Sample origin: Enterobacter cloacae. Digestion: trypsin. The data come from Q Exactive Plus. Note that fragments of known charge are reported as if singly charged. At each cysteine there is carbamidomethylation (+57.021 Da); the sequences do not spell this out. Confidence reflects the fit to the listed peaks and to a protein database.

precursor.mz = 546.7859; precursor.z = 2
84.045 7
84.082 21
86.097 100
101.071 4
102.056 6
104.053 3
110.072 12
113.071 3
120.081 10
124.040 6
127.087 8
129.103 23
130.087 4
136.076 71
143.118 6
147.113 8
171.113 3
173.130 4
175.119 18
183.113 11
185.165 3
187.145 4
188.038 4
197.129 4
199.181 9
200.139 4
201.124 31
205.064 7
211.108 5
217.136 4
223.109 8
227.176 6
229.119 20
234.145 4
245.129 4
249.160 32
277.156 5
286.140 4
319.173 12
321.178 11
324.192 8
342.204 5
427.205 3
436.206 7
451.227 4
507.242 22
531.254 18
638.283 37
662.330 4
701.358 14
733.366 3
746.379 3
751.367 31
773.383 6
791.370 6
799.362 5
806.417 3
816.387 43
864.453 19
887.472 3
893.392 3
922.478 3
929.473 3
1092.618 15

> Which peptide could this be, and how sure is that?
EVILMADSSK
Confidence in the match: almost certain, 99%
Not ruled out: nothing close

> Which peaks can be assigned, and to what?
y1 = 147.113, y2 = 234.145, y3 = 321.178, y4 = 436.206, y5 = 507.242, y6 = 638.283, y7 = 751.367, y8 = 864.453, b2 = 229.119, b3 = 342.204, y1-H2O = 129.103, y1-NH3 = 130.087, b2-H2O = 211.108, b3-H2O = 324.192, a1 = 102.056, a2 = 201.124, int. IL-CO = 199.181, int. IL = 227.176, Imm-E-H2O = 84.045, Imm-K-NH3 = 84.082, Imm-L/I = 86.097, Imm-M = 104.053